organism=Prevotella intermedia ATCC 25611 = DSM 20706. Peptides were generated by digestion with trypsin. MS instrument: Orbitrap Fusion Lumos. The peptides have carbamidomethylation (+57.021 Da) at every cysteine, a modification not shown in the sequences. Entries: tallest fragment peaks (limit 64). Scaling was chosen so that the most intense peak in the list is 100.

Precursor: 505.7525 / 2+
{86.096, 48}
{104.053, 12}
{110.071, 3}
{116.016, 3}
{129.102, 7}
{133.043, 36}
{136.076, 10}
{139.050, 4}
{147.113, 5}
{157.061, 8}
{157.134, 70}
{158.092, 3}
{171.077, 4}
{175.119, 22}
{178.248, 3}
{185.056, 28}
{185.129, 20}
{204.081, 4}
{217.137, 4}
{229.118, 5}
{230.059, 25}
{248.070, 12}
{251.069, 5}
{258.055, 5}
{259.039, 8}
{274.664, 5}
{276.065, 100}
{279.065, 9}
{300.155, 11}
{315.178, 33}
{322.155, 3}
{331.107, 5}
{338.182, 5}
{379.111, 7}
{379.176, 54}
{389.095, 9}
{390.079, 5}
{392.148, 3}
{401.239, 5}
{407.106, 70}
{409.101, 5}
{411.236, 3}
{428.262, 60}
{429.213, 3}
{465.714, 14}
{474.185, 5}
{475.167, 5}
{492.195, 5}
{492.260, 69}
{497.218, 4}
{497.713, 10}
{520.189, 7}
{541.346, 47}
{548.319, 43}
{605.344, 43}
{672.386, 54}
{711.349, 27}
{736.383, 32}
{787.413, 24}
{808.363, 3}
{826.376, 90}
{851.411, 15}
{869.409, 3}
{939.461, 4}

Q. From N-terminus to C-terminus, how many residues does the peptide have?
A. It contains 8 residues.

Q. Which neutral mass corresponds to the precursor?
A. 1009.490 Da. Working: subtract the proton mass 1.00728 from the m/z, then multiply by 2.

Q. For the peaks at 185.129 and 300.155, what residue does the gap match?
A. Delta = 115.026; match: aspartate (D) (residue mass 115.027).

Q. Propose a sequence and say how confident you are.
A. ALDM(diox)PLYR 90%

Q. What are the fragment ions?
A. 175.119 y1 | 338.182 y2 | 548.319 y4 | 274.664 y4^2 | 711.349 y5 | 826.376 y6 | 939.461 y7 | 185.129 b2 | 300.155 b3 | 158.092 y1-NH3 | 808.363 y6-H2O | 157.134 a2 | 392.148 int(LDM(diox)) | 86.096 imm L/I | 104.053 imm M | 136.076 imm Y

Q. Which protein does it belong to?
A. Enolase (eno, A0A2A6EF08), residues 124 to 131.

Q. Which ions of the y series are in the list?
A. y1, y2, y4, y5, y6 and y7.

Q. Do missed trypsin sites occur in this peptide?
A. No.